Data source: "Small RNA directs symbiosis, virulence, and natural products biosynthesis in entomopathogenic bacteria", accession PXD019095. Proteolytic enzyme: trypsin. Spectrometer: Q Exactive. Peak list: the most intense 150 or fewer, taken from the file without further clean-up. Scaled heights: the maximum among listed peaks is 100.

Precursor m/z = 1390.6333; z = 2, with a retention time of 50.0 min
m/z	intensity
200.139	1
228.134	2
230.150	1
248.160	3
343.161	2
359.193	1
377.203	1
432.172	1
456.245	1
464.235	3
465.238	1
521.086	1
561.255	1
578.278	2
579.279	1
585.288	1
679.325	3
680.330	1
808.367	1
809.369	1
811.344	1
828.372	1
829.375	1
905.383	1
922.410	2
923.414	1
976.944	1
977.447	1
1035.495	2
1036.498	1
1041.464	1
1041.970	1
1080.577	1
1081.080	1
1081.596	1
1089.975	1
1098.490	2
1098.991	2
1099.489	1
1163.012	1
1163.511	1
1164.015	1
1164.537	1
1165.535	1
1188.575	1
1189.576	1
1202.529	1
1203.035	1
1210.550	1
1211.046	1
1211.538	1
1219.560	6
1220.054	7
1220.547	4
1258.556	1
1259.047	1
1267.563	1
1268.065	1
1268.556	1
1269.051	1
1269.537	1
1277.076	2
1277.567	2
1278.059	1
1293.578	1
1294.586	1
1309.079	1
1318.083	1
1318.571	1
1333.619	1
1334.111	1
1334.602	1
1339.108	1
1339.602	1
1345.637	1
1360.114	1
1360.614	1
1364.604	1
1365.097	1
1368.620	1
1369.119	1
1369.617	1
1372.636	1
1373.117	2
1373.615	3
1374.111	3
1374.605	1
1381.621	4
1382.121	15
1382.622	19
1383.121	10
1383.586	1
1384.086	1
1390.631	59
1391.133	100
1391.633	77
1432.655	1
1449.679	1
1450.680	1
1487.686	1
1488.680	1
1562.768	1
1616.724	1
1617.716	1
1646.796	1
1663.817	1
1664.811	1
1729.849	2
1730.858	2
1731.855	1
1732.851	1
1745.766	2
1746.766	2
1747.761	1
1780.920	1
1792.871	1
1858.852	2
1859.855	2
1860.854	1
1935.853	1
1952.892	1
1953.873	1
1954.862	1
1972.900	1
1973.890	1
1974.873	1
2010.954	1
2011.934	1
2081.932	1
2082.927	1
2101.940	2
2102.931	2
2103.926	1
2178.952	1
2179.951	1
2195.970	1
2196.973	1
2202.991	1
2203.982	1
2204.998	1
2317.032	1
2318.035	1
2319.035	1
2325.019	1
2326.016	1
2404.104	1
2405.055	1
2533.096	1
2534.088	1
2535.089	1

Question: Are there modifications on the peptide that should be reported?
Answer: Yes, it is modified: carbamidomethylation on C8.

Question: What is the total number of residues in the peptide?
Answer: Residues: 23.

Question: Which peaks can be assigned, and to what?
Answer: 248.160 y(2), 377.203 y(3), 464.235 y(4), 578.278 y(5), 679.325 y(6), 808.367 y(7), 922.410 y(8), 1035.495 y(9), 1164.537 y(10), 1293.578 y(11), 1449.679 y(12), 1562.768 y(13), 1663.817 y(14), 1792.871 y(15), 1952.892 y(16), 976.944 y(16)++, 2081.932 y(17), 1041.464 y(17)++, 2195.970 y(18), 1098.490 y(18)++, 2325.019 y(19), 1163.012 y(19)++, 1219.560 y(20)++, 1277.076 y(21)++, 1333.619 y(22)++, 228.134 b(2), 343.161 b(3), 456.245 b(4), 585.288 b(5), 828.372 b(7), 1487.686 b(12), 1616.724 b(13), 1745.766 b(14), 1858.852 b(15), 1972.900 b(16), 2101.940 b(17), 2202.991 b(18), 2317.032 b(19), 1202.529 b(20)++, 2533.096 b(21), 230.150 y(2)-H2O, 359.193 y(3)-H2O, 561.255 y(5)-NH3, 905.383 y(8)-NH3, 1432.655 y(12)-NH3, 1646.796 y(14)-NH3, 1935.853 y(16)-NH3, 2178.952 y(18)-NH3, 1089.975 y(18)-NH3++, 1210.550 y(20)-H2O++, 1211.046 y(20)-NH3++, 811.344 b(7)-NH3, 200.139 a(2), 1381.621 precursor-H2O++, 1382.121 precursor-NH3++, 1390.631 precursor++, 432.172 ETNS internal, 465.238 y(4) isotope, 579.279 y(5) isotope, 680.330 y(6) isotope, 809.369 y(7) isotope, 829.375 b(7) isotope, 923.414 y(8) isotope, 977.447 y(16)++ isotope, 1036.498 y(9) isotope, 1041.970 y(17)++ isotope, 1098.991 y(18)++ isotope, 1099.489 y(18)++ 2nd isotope, 1163.511 y(19)++ isotope, 1164.015 y(19)++ 2nd isotope, 1165.535 y(10) isotope, 1203.035 b(20)++ isotope, 1211.538 y(20)-NH3++ isotope, 1220.054 y(20)++ isotope, 1220.547 y(20)++ 2nd isotope, 1277.567 y(21)++ isotope, 1278.059 y(21)++ 2nd isotope, 1294.586 y(11) isotope, 1334.111 y(22)++ isotope, 1334.602 y(22)++ 2nd isotope, 1382.622 precursor-NH3++ isotope, 1383.121 precursor-NH3++ 2nd isotope, 1391.133 precursor++ isotope, 1391.633 precursor++ 2nd isotope, 1450.680 y(12) isotope, 1488.680 b(12) isotope, 1617.716 b(13) isotope, 1664.811 y(14) isotope, 1746.766 b(14) isotope, 1747.761 b(14) 2nd isotope, 1859.855 b(15) isotope, 1860.854 b(15) 2nd isotope, 1953.873 y(16) isotope, 1954.862 y(16) 2nd isotope, 1973.890 b(16) isotope, 1974.873 b(16) 2nd isotope, 2082.927 y(17) isotope, 2102.931 b(17) isotope, 2103.926 b(17) 2nd isotope, 2179.951 y(18)-NH3 isotope, 2196.973 y(18) isotope, 2203.982 b(18) isotope, 2204.998 b(18) 2nd isotope, 2318.035 b(19) isotope, 2319.035 b(19) 2nd isotope, 2326.016 y(19) isotope, 2534.088 b(21) isotope, 2535.089 b(21) 2nd isotope

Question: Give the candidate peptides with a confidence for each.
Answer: NLDLENEC[Carbamidomethyl]ETLREELNETNSETK [very high, 99%]

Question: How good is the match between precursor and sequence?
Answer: The calculated m/z comes out at 1390.6300, for an error of +2.4 ppm.

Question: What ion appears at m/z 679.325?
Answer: m/z: 679.325 | Ion: y(6) | Description: the last 6 residues (TNSETK), charge 1+

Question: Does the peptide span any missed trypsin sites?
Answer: missed=1; after R12.

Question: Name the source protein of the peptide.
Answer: DNA-directed RNA polymerase subunit beta' (rpoC, Q7N9A3), residues 191 to 213.